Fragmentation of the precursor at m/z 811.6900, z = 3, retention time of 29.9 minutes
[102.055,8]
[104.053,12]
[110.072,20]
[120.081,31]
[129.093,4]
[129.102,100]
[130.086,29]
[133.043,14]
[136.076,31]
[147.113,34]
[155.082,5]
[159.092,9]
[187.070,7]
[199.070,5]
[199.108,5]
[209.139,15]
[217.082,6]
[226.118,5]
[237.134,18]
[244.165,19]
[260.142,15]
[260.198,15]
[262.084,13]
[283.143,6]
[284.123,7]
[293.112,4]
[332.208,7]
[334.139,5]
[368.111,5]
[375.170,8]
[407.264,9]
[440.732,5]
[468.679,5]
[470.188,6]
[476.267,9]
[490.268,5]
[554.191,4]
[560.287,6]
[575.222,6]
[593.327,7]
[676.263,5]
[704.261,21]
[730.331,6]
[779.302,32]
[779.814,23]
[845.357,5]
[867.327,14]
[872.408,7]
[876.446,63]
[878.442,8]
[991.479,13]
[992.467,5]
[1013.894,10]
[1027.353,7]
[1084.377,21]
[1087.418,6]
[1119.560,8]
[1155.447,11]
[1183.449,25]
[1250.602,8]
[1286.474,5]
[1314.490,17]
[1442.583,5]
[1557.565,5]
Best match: REC[Carbamidomethyl]EEYC[Carbamidomethyl]GVMKDPGEGEFLK
Assignment confidence: 0.99
PTMs: carbamidomethylation on C3 and carbamidomethylation on C7 | Explained intensity: 72% | Protein: Protein AMBP (LOC100136563, A0A1S3LTS1) | Residues: 335-354 | Organism: Salmo salar | Order not fixed by the main ion series: R1-E4, P13-E15, G16-E17
Ion assignments: 102.055 imm. E | 104.053 imm. M | 120.081 imm. F | 129.102 y1-H2O | 130.086 y1-NH3 | 133.043 imm. C(cam) | 136.076 imm. Y | 147.113 y1 | 155.082 internal-PG | 187.070 internal-GE | 260.142 y4-NH3 2+ | 260.198 y2 | 284.123 internal-PGE | 293.112 internal-EY | 334.139 internal-GEF | 375.170 internal-MKD | 407.264 y3 | 470.188 internal-PGEGE | 560.287 y10 2+ | 575.222 b4 | 593.327 y5 | 704.261 b5 | 779.302 b12 2+ | 867.327 b6 | 876.446 y8 | 991.479 y9 | 1013.894 b17 2+ | 1027.353 b7 | 1084.377 b8 | 1087.418 b18 2+ | 1119.560 y10 | 1155.447 a9 | 1183.449 b9 | 1250.602 y11 | 1314.490 b10 | 1442.583 b11

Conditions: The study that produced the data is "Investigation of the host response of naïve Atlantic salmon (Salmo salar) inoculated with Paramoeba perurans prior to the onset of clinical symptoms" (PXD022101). organism=Salmo salar. The sample: material: blood serum. Proteins were subjected to digestion with trypsin. The mass spectrometer used was Q Exactive, with HCD as the fragmentation method.